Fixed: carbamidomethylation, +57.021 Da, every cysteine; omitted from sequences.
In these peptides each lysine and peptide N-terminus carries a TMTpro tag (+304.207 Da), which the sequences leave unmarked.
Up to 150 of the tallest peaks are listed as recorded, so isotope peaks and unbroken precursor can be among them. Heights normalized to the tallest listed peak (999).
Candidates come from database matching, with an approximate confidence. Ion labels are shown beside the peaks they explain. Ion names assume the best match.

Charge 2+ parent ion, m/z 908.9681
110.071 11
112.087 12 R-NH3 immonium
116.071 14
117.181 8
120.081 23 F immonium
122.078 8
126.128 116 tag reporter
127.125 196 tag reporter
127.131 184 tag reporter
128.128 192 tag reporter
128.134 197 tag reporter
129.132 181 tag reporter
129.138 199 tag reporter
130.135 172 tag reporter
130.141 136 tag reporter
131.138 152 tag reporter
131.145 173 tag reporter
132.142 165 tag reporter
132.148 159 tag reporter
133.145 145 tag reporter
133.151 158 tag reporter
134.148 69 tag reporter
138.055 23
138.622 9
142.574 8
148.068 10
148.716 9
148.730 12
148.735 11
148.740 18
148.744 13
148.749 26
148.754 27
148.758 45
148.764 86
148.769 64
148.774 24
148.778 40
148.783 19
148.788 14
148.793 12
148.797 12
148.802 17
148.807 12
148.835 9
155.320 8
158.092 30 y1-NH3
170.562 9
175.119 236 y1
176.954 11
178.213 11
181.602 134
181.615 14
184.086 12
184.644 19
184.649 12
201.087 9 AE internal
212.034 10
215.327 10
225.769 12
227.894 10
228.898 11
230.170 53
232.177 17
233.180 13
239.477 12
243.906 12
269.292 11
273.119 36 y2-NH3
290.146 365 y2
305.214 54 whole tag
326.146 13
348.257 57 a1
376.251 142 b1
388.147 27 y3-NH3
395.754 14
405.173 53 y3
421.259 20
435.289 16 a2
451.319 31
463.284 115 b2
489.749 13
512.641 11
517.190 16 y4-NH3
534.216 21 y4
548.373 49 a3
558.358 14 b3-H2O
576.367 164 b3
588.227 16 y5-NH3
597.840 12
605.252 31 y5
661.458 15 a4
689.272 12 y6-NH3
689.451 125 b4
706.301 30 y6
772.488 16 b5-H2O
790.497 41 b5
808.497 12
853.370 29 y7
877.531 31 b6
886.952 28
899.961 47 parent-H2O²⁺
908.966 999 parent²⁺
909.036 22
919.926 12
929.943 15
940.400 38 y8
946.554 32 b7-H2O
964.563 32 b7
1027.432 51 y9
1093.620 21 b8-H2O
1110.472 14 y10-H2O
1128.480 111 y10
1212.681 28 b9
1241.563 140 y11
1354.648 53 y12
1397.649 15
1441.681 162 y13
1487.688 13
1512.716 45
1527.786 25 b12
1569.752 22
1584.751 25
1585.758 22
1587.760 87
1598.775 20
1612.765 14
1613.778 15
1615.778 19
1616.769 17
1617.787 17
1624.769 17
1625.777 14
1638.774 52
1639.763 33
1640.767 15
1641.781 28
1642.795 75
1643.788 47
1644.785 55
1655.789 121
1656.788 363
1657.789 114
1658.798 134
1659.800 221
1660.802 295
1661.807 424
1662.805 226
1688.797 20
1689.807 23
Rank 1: ASILTSSFTAEDDR, confident, 99%
Elemental formula: C71[13C]7H126N18[15N]2O29; Calculated monoisotopic mass: 1815.9175 Da; Precursor mass error: +2.3 ppm; Intensity explained: 62%; Backbone bonds with an ion: 13 of 13; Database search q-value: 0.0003; From protein: Serine/threonine-protein kinase Nek3 (Nek3, Q9R0A5); Protein positions: 378-391; Taxon: Mus musculus; Precursor neutral mass: 1815.922 Da; Residues whose order the peaks leave open: none

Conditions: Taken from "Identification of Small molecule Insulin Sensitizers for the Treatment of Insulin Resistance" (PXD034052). Species of origin: Mus musculus. Sample details: multiplex: pooled TMTpro-16plex channels of mixed experimental conditions. The digest was prepared with trypsin. Fragmentation was carried out by HCD, with Orbitrap Eclipse as the instrument.